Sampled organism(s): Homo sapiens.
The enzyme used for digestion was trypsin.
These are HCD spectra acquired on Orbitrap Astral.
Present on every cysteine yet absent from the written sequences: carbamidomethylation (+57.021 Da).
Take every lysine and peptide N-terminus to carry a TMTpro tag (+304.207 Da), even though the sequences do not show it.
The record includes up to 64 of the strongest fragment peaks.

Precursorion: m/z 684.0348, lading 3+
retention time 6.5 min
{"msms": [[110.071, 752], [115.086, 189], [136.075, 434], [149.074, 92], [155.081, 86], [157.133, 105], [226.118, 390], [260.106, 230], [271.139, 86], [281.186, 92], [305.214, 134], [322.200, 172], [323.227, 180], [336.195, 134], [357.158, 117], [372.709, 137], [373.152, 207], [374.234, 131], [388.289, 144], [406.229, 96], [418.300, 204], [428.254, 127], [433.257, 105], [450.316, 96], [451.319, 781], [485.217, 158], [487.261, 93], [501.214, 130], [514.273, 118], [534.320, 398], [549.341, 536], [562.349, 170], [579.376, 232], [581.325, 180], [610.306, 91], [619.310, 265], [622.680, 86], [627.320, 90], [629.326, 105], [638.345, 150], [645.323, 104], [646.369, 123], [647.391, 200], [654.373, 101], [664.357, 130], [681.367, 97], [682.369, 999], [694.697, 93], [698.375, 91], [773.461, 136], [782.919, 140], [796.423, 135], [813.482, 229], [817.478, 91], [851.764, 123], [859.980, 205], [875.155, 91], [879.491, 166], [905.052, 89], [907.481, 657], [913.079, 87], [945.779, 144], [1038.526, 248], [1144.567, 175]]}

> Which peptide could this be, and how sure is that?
{"EFTPQMQAAYQK": "confident, 99%"}

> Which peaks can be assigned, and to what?
682.369 (b3), 451.319 (y1), 907.481 (b5), 136.075 (imm Y), 1038.526 (b6), 579.376 (y2), 813.482 (y4), 581.325 (b2), 562.349 (y2-17), 879.491 (a5), 485.217 (internal PQMQ), 305.214 (intact tag), 664.357 (b3-18), 357.158 (internal PQM), 654.373 (a3), 271.139 (internal QAA)

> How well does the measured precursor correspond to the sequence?
The computed m/z is 684.0356; the error is therefore -1.2 ppm.

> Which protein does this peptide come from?
Hemoglobin subunit delta (HBD, P02042), residues 122 to 133.

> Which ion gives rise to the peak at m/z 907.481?
Identity of m/z 907.481: b5 - the first 5 residues (EFTPQ), charge 1+.